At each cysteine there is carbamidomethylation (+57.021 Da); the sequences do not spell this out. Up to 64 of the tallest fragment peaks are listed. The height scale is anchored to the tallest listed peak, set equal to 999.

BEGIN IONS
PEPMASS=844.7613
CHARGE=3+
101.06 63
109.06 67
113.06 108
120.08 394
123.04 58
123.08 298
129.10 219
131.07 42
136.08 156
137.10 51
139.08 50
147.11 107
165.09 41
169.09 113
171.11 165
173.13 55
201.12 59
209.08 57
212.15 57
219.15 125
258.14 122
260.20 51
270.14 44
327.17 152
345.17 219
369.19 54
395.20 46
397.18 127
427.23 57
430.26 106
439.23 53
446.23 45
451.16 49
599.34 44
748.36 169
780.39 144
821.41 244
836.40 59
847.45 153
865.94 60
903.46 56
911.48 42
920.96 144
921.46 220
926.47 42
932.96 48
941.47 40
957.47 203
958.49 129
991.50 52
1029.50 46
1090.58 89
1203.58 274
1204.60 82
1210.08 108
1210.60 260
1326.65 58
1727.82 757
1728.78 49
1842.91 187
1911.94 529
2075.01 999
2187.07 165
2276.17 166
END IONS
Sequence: unassigned
Measured neutral mass: 2531.262 Da

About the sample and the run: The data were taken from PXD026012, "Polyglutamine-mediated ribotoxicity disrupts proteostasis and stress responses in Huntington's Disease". Species listed for the study: Homo sapiens and Mus musculus. Sample details: method: HCD, Orbitrap MS/MS peak list (MaxQuant). The proteins underwent trypsin digestion. These are deconvoluted peaks, so an ion of higher charge, the precursor included, can appear at its 1+ m/z.